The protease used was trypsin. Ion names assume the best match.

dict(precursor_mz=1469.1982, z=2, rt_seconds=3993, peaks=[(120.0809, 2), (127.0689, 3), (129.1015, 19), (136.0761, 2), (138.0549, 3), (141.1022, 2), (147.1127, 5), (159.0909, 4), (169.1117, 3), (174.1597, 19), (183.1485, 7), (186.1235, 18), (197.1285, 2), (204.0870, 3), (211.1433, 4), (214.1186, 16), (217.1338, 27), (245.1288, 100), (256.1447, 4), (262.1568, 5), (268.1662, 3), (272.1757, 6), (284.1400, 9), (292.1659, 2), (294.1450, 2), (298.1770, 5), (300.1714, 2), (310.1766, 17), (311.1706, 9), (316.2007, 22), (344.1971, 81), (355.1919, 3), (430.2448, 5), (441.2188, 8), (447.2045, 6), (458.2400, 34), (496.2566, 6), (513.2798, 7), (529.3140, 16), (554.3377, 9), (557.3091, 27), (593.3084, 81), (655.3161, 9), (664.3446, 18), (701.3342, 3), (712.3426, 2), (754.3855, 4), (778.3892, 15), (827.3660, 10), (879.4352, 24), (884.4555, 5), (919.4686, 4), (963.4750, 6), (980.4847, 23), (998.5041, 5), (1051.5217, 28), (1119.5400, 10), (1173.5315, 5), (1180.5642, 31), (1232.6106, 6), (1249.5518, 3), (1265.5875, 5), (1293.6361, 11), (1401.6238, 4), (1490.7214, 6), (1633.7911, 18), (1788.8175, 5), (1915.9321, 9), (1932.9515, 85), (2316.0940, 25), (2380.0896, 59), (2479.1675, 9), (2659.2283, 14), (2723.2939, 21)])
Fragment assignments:
  147.1127 y(1)
  310.1766 y(2)
  496.2566 y(3)
  593.3084 y(4)
  664.3446 y(5)
  778.3892 y(6)
  879.4352 y(7)
  980.4847 y(8)
  1051.5217 y(9)
  1180.5642 y(10)
  214.1186 b(2)
  311.1706 b(3)
  458.2400 b(4)
  557.3091 b(5)
  129.1015 y(1)-H2O
  292.1659 y(2)-H2O
  1490.7214 y(13)-CH4SO
  294.1450 b(3)-NH3
  186.1235 a(2)
  430.2448 a(4)
  529.3140 a(5)
  298.1770 internal PIS
  344.1971 internal VPF
  447.2045 internal PWY
  554.3377 internal PFVPI
  655.3161 internal PISGWN
  120.0809 imm. F
  136.0761 imm. Y
  159.0909 imm. W
ID: NVPFVPISGWNGDNM[+15.9949]IEATTNAPWYK, probability 99%
PTMs: oxidation on M15; Calculated monoisotopic mass: 2936.3803 Da; Intensity explained: 48%; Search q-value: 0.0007; Measured neutral mass: 2936.382 Da